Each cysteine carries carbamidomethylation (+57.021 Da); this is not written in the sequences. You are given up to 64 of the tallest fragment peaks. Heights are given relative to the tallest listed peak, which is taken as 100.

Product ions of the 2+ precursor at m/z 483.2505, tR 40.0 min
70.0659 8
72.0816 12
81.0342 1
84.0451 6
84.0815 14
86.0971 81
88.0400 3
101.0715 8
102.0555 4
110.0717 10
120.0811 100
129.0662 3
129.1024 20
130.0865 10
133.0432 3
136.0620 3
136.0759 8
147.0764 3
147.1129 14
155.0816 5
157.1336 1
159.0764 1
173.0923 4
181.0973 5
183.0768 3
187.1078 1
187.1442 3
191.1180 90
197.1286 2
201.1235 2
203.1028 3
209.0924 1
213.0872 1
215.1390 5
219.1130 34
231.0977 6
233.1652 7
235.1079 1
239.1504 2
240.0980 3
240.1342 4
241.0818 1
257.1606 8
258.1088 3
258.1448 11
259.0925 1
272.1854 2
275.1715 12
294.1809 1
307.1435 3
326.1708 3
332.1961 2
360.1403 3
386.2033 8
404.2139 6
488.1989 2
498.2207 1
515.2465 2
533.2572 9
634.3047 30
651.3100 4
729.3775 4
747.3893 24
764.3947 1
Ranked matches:
1) AFLTEEQK, 99%
Modifications: none
Chemical formula: C43H68N10O15
Calculated mass: 964.4866 Da
Precursor mass error: -0.1 ppm
Cleavages seen: 6 of 7
Neutral mass: 964.486 Da
Order taken from the database: A1-F2
Labelled peaks:
147.1129 → y1
275.1715 → y2
404.2139 → y3
533.2572 → y4
634.3047 → y5
747.3893 → y6
219.1130 → b2
332.1961 → b3
129.1024 → y1-H2O
130.0865 → y1-NH3
257.1606 → y2-H2O
258.1448 → y2-NH3
386.2033 → y3-H2O
515.2465 → y4-H2O
729.3775 → y6-H2O
191.1180 → a2
187.1442 → internal LT-CO
197.1286 → internal LT-H2O
203.1028 → internal TE-CO
213.0872 → internal TE-H2O
215.1390 → internal LT
231.0977 → internal TE
240.0980 → internal EQ-H2O
241.0818 → internal EE-H2O
258.1088 → internal EQ
259.0925 → internal EE
360.1403 → internal TEE
488.1989 → internal TEEQ
84.0451 → Imm-E-H2O
84.0815 → Imm-K-NH3
86.0971 → Imm-L/I
101.0715 → Imm-Q
102.0555 → Imm-E
120.0811 → Imm-F

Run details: enzyme=trypsin. For these measurements the instrument was Q Exactive.